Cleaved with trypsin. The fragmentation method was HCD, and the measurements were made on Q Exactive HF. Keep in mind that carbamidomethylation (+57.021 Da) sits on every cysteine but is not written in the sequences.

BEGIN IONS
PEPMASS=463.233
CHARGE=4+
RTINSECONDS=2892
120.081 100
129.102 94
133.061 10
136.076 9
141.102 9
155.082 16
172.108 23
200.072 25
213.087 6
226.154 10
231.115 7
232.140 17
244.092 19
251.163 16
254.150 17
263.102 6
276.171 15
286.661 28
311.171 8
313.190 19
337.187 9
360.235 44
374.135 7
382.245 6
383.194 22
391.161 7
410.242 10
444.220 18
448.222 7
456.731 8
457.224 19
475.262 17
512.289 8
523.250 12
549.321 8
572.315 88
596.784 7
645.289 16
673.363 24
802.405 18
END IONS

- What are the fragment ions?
  360.235 -> y3+ +GRK; 475.262 -> y4+ +D; 572.315 -> y5+ +P; 286.661 -> y5++; 673.363 -> y6+ +T; 337.187 -> y6++; 802.405 -> y7+ +E; 523.250 -> y9++ +DQ; 596.784 -> y10++ +F; 276.171 -> b2+ +FK; 129.102 -> y1-H2O+; 172.108 -> y3-NH3++; 456.731 -> y8-H2O++; 457.224 -> y8-NH3++; 512.289 -> b5-NH3+; 155.082 -> internal PG; 213.087 -> internal PD; 226.154 -> internal KP; 244.092 -> internal DQ; 254.150 -> internal PGV; 263.102 -> internal FD; 382.245 -> internal KPGV; 383.194 -> internal PGVE; 391.161 -> internal FDQ; 645.289 -> internal PGVEFD; 120.081 -> imm(F)

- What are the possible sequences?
  FKPGVEFDQETPDGRK [firm, 99%]

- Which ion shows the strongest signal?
  m/z 120.081 is assigned as imm(F), that is, the immonium ion of phenylalanine.

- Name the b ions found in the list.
  b2.